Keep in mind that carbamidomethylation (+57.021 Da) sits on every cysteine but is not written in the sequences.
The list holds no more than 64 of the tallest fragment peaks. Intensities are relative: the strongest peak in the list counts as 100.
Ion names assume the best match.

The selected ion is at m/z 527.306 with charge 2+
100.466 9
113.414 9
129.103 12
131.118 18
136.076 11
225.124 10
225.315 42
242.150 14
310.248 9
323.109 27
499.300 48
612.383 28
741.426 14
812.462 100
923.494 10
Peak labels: 499.300 is y5 | 612.383 is y6 +L | 741.426 is y7 +E | 812.462 is y8 +A | 242.150 is b2 +LQ | 923.494 is y9-NH3 | 225.124 is b2-NH3
Suggested sequence: LQAELPVGAR
Certainty: good, 90%
Mods: none; Calculated mass: 1052.5978 Da; Explained intensity: 62%; Backbone bonds with an ion: 4 of 9; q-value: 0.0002; Protein's organism: Mus musculus; Neutral mass: 1052.597 Da

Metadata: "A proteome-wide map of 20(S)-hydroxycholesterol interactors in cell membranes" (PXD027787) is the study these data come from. The sample is from Mus musculus. A biotinylated, photoreactive chemoproteomics probe mimicking the osteogenic oxysterol 20(S)-hydroxycholesterol was used to map its protein interactors in membranes of living mouse fibroblasts. Probe pulldowns with competition by 20(S)-hydroxycholesterol and related sterols were quantified by TMT multiplexing or label-free analysis. Sample conditions: strain: NIH3T3; material: cell lysate; extract: biotinylated 20(S)-hydroxycholesterol probe pulldown. The proteins were cleaved with trypsin. Fragmented by HCD.